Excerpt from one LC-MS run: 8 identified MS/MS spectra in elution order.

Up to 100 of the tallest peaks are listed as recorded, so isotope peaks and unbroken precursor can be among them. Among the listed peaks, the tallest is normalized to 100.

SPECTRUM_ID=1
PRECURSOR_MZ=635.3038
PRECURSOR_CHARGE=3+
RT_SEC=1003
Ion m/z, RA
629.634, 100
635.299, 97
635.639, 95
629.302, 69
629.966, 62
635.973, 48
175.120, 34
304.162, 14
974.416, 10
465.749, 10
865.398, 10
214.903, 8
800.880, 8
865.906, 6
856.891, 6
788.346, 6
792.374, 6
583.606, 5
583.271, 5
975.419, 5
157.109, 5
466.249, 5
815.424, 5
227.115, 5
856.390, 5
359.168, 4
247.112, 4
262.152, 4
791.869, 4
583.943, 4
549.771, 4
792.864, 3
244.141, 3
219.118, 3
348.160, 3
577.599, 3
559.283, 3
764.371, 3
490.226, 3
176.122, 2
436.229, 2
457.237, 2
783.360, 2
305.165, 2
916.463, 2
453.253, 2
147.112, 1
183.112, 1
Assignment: SRDAAASEADRQRGEER, 0.90
Chemical formula: C72H122N30O31
Monoisotopic mass: 1902.8892 Da
Precursor mass error: +0.2 ppm
Intensity explained: 56%
Bonds covered: 6 of 16
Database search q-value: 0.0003
Measured neutral mass: 1902.890 Da
Identified fragments:
175.120: y1 +R
304.162: y2 +E
490.226: y4 +GE
465.749: y7++ +RQR
244.141: b2 +SR
359.168: b3 +D
974.416: b10
800.880: b15++
865.398: b16++ +E
157.109: y1-H2O
457.237: y7-NH3++
549.771: y9-H2O++
764.371: y14-H2O++
227.115: b2-NH3
791.869: b15-H2O++
856.390: b16-H2O++
856.891: b16-NH3++
629.302: parent-H2O+++
629.634: parent-NH3+++
176.122: y1 isotope
305.165: y2 isotope
466.249: y7++ isotope
629.966: parent-NH3+++ isotope
792.374: b15-H2O++ isotope
865.906: b16++ isotope
975.419: b10 isotope

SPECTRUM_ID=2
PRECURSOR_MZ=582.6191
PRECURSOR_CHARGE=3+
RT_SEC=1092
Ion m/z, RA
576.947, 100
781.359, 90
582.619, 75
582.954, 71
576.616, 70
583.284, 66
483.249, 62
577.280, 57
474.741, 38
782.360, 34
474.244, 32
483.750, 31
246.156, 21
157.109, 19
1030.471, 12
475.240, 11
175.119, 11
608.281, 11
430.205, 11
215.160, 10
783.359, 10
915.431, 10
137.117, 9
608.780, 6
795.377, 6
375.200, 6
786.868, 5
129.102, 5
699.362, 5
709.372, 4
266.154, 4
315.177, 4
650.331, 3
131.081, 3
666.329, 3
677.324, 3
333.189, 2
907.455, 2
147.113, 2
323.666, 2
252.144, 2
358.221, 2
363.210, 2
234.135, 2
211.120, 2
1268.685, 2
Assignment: SARDVHDYRDREAR, 0.99
Chemical formula: C70H112N28O25
Monoisotopic mass: 1744.8353 Da
Precursor mass error: +0.1 ppm
Intensity explained: 91%
Bonds covered: 9 of 13
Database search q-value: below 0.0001
Measured neutral mass: 1744.835 Da
Identified fragments:
175.119: y1 +R
246.156: y2 +A
375.200: y3 +E
266.154: y4++ +R
323.666: y5++ +D
483.249: y7++ +YR
315.177: b3 +SAR
430.205: b4 +D
666.329: b6 +VH
781.359: b7 +D
608.281: b10++ +YRD
157.109: y1-H2O
474.244: y7-H2O++
474.741: y7-NH3++
677.324: b11-H2O++
131.081: a2
576.616: parent-H2O+++
576.947: parent-NH3+++
582.619: parent+++
475.240: y7-NH3++ isotope
483.750: y7++ isotope
577.280: parent-NH3+++ isotope
582.954: parent+++ isotope
583.284: parent+++ 2nd isotope
608.780: b10++ isotope
782.360: b7 isotope
783.359: b7 2nd isotope

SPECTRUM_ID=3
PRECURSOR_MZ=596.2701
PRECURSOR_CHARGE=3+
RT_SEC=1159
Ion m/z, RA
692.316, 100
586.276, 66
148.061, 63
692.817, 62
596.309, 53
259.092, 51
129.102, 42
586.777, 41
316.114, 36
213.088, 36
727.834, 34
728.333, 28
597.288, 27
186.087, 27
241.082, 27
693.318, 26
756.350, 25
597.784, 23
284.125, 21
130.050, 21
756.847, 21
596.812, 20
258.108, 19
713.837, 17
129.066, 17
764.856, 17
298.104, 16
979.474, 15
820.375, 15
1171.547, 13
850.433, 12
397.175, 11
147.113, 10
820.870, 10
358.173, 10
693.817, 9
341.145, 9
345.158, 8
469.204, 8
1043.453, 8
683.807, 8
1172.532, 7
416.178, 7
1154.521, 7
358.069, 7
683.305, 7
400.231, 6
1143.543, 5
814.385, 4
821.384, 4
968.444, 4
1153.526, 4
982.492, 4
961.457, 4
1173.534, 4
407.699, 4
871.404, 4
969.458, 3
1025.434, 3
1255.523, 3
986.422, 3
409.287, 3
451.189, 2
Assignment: KGDDQNRQTGAPDAGQE, 0.90
Chemical formula: C69H111N25O31
Monoisotopic mass: 1785.7878 Da
Precursor mass error: +0.4 ppm
Intensity explained: 69%
Bonds covered: 7 of 16
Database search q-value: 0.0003
Measured neutral mass: 1785.788 Da
Identified fragments:
148.061: y1 +E
416.178: b4
814.385: b7 +QNR
407.699: b7++
1171.547: b11
586.276: b11++
692.316: b13++ +PD
727.834: b14++ +A
756.350: b15++ +G
820.375: b16++ +Q
130.050: y1-H2O
258.108: y2-H2O
259.092: y2-NH3
316.114: y3-NH3
284.125: b3-NH3
1153.526: b11-H2O
1154.521: b11-NH3
683.305: b13-H2O++
683.807: b13-NH3++
129.066: internal-GA
186.087: internal-GQ
213.088: internal-PD
341.145: internal-GAPD
358.173: internal-QTGA
469.204: internal-PDAGQ
586.777: b11++ isotope
692.817: b13++ isotope
693.318: b13++ 2nd isotope
693.817: b13++ 3rd isotope
728.333: b14++ isotope
756.847: b15++ isotope
820.870: b16++ isotope

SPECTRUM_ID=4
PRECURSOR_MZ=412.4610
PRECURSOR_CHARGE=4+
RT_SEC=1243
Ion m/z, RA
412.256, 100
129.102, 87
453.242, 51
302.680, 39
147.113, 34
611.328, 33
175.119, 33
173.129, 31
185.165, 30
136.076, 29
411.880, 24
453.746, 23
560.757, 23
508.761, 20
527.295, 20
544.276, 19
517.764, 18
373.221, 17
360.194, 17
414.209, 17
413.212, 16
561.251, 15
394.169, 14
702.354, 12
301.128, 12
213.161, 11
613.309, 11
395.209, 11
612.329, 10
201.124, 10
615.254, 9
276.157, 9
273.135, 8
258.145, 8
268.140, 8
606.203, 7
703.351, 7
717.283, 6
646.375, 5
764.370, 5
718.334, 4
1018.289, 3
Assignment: QREQAESVDSSRVR, 0.90
Chemical formula: C64H111N25O26
Monoisotopic mass: 1645.8132 Da
Precursor mass error: +1.0 ppm
Intensity explained: 32%
Bonds covered: 6 of 13
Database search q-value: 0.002
Measured neutral mass: 1645.815 Da
Identified fragments:
175.119: y1 +R
302.680: y5++
360.194: y6++ +D
453.242: y8++ +SV
517.764: y9++ +E
414.209: b3 +QRE
613.309: b5 +QA
702.354: y6-NH3
508.761: y9-H2O++
544.276: y10-H2O++
268.140: b2-NH3
453.746: y8++ isotope
703.351: y6-NH3 isotope

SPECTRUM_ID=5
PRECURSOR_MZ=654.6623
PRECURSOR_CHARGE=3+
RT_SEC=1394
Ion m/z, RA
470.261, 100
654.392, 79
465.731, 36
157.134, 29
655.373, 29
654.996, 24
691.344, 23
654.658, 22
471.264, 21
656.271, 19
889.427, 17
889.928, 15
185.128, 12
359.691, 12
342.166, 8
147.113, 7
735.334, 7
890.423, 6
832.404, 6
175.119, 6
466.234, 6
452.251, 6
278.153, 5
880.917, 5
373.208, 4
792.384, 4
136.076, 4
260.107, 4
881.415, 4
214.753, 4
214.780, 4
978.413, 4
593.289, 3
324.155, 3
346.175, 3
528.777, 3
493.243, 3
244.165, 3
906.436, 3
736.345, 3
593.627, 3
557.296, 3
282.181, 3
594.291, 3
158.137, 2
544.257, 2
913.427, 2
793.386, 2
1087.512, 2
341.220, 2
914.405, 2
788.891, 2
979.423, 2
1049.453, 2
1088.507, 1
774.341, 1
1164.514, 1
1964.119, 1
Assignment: ALNSQRKEENTPTSQMK, 0.99
Chemical formula: C79H136N26O30S
Monoisotopic mass: 1960.9636 Da
Precursor mass error: +0.7 ppm
Intensity explained: 35%
Bonds covered: 10 of 16
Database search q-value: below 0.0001
Measured neutral mass: 1960.965 Da
Identified fragments:
147.113: y1 +K
278.153: y2 +M
493.243: y4 +SQ
691.344: y6 +PT
346.175: y6++
792.384: y7 +T
906.436: y8 +N
1164.514: y10 +EE
788.891: y13++ +QRK
832.404: y14++ +S
889.427: y15++ +N
593.289: y15+++
185.128: b2 +AL
528.777: b9++
880.917: y15-NH3++
157.134: a2
654.658: parent+++
158.137: a2 isotope
593.627: y15+++ isotope
654.996: parent+++ isotope
793.386: y7 isotope
881.415: y15-NH3++ isotope
889.928: y15++ isotope
890.423: y15++ 2nd isotope

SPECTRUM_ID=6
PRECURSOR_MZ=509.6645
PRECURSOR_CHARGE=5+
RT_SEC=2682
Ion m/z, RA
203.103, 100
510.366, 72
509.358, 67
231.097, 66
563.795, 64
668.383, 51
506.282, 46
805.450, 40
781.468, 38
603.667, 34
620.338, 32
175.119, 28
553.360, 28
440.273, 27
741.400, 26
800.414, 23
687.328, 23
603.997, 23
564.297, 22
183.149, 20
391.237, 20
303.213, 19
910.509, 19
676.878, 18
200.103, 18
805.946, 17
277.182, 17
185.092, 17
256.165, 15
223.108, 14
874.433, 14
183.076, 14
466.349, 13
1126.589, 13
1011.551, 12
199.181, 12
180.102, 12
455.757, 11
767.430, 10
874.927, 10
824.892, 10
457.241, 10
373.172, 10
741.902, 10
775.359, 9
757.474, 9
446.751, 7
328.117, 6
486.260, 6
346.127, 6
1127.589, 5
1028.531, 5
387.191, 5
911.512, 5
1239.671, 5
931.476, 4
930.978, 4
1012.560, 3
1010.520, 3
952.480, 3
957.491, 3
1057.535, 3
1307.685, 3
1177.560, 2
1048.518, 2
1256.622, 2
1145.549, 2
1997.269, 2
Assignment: SAVDLTPIVVEDKEEKKEEEEK, 0.90
Chemical formula: C109H182N26O43
Monoisotopic mass: 2543.2854 Da
Precursor mass error: +0.3 ppm
Intensity explained: 14%
Bonds covered: 9 of 21
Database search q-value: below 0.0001
Measured neutral mass: 2543.286 Da
Identified fragments:
203.103: y3++ +EEK
1048.518: y8
1177.560: y9 +E
775.359: y12++ +EDK
824.892: y13++ +V
874.433: y14++ +V
930.978: y15++ +I
373.172: b4
486.260: b5 +L
387.191: y3-H2O
874.927: y14++ isotope
931.476: y15++ isotope
Likely also present: TEAQKELLDTELDLHKR/4 at m/z 510.52, with y1 175.119, b2 231.097, y2 303.213, y3 440.273, y4 553.360, y5 668.383, b6 687.328, y6 781.468, b7 800.414, y7 910.509, b9 1028.531, y9 1126.589, y10 1239.671

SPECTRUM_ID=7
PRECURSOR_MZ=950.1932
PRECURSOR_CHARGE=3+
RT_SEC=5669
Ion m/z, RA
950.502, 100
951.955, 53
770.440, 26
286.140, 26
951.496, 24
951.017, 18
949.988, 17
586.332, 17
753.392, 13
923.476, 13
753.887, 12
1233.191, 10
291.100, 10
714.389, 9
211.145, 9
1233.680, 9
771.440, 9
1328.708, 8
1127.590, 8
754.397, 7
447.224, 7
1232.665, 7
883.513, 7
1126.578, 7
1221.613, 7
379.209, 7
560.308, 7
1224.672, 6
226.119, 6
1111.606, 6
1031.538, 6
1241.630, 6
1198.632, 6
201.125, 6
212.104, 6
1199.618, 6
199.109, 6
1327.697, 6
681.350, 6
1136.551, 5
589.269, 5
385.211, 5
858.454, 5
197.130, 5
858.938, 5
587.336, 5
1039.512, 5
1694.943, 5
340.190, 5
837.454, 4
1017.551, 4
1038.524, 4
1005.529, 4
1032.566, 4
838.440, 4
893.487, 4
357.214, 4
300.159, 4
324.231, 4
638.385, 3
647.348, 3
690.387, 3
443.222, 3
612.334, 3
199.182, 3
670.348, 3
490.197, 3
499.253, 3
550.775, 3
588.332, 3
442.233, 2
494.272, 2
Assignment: GDLVGGLDIVKELKDNGELLPILKGEN, 0.90
Chemical formula: C126H214N32O42
Monoisotopic mass: 2847.5593 Da
Precursor mass error: -0.6 ppm
Intensity explained: 19%
Bonds covered: 9 of 26
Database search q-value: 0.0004
Measured neutral mass: 2847.558 Da
Identified fragments:
447.224: y4
560.308: y5 +L
770.440: y7 +PI
883.513: y8 +L
1232.665: y23++
286.140: b3 +GDL
385.211: b4 +V
442.233: b5 +G
499.253: b6 +G
612.334: b7 +L
1031.538: b20-NH3++
357.214: a4
300.159: internal-GEL
324.231: internal-LLP
638.385: internal-PILKGE
771.440: y7 isotope

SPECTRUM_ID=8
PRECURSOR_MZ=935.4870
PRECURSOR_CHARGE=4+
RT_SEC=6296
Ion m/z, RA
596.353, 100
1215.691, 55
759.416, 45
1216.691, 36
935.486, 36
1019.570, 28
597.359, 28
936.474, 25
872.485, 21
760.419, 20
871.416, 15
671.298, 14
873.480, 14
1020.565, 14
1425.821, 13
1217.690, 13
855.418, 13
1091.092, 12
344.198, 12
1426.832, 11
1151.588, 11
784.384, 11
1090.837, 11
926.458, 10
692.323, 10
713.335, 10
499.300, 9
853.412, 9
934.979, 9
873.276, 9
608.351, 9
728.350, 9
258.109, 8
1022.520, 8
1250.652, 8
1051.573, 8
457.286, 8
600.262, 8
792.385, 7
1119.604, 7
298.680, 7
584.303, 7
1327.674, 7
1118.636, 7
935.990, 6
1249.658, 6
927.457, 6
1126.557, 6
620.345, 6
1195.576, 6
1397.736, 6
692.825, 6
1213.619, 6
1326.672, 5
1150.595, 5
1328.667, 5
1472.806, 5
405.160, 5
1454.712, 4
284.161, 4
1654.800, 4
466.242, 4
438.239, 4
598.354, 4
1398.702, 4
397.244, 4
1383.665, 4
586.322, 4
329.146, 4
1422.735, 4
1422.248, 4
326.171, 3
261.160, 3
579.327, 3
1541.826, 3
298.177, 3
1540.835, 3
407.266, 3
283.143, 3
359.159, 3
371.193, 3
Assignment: TVPVSSNDAPSGTLQEAAALTSTDPLPVFLYPPVQR, 0.90
Chemical formula: C167H264N42O55
Monoisotopic mass: 3737.9152 Da
Precursor mass error: +1.0 ppm
Intensity explained: 61%
Bonds covered: 12 of 35
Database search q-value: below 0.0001
Measured neutral mass: 3737.919 Da
Identified fragments:
499.300: y4
596.353: y5 +P
298.680: y5++
759.416: y6 +Y
1019.570: y8 +FL
1118.636: y9 +V
1215.691: y10 +P
608.351: y10++
1425.821: y12 +PL
298.177: b3 +TVP
397.244: b4 +V
871.416: b9
1454.712: b15
1654.800: b17 +EA
579.327: y5-NH3
853.412: b9-H2O
935.486: parent++++
258.109: internal-QE
261.160: internal-FL
284.161: internal-PVS
326.171: internal-DPL
329.146: internal-QEA
344.198: internal-PVF
371.193: internal-LQE
405.160: internal-TSTD
407.266: internal-PLPV
457.286: internal-LPVF
584.303: internal-PSGTLQ
600.262: internal-PVSSND
620.345: internal-PVFLY
597.359: y5 isotope
760.419: y6 isotope
1020.565: y8 isotope
1216.691: y10 isotope
1217.690: y10 2nd isotope
1426.832: y12 isotope

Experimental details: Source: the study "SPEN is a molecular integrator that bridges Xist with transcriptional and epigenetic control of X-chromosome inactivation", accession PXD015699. The analysed material came from Mus musculus. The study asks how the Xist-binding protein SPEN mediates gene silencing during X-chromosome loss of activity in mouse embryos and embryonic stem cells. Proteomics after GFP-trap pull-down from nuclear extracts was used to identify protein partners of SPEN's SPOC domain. Nuclear extracts from 50 million cells, sonication and Benzonase digestion, overnight GFP-trap magnetic agarose immunoprecipitation, five washes. Sample conditions: material: nuclear extract; extract: GFP-trap immunoprecipitate. The protease used was trypsin. Spectra were acquired by HCD fragmentation; the instrument was Q Exactive HF-X.